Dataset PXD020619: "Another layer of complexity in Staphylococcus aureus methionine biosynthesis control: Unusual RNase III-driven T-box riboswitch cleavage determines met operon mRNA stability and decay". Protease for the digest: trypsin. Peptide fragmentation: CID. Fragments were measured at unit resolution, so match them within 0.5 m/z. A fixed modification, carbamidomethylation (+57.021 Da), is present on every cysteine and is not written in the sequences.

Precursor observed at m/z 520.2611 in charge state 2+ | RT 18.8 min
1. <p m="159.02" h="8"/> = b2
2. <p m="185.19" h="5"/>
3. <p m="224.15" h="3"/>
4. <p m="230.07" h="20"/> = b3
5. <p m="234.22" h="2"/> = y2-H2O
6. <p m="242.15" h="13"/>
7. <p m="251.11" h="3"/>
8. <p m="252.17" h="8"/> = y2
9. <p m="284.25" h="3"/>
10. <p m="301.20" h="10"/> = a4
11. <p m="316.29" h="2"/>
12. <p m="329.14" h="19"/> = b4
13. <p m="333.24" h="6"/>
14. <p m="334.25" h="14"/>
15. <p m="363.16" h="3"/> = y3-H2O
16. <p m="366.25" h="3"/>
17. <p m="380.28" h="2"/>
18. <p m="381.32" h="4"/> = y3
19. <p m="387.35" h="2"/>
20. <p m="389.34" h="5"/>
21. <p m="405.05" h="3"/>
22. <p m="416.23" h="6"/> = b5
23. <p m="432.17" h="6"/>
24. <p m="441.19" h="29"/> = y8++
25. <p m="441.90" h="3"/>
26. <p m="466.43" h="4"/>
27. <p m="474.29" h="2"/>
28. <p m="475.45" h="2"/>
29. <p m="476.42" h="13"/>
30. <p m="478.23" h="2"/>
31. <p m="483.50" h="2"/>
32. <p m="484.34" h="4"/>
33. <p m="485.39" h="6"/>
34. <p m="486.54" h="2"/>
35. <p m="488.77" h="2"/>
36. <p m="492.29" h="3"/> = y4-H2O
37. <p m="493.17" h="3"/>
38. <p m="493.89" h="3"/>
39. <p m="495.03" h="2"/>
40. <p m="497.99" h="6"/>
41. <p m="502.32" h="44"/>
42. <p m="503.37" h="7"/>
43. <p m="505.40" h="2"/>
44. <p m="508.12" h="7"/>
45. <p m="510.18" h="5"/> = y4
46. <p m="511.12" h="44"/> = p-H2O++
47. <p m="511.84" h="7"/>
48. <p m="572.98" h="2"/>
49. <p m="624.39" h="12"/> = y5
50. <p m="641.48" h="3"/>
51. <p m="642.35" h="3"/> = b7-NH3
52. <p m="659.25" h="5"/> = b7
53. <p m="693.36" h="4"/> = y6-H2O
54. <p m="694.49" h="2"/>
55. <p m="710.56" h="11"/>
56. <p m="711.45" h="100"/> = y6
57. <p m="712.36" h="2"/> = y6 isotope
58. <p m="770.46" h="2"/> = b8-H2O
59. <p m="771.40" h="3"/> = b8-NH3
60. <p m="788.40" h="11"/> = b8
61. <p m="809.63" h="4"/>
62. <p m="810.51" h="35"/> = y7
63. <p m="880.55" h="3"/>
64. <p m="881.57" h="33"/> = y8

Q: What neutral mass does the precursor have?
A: By the relation M = (m/z − 1.00728) × 2, M is 1038.508 Da.

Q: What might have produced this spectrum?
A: {"SAAVSNEEPK(+8)": "very strong"}

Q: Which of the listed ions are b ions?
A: b2, b3, b4, b5, b7 and b8.

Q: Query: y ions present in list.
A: y2, y3, y4, y5, y6, y7 and y8.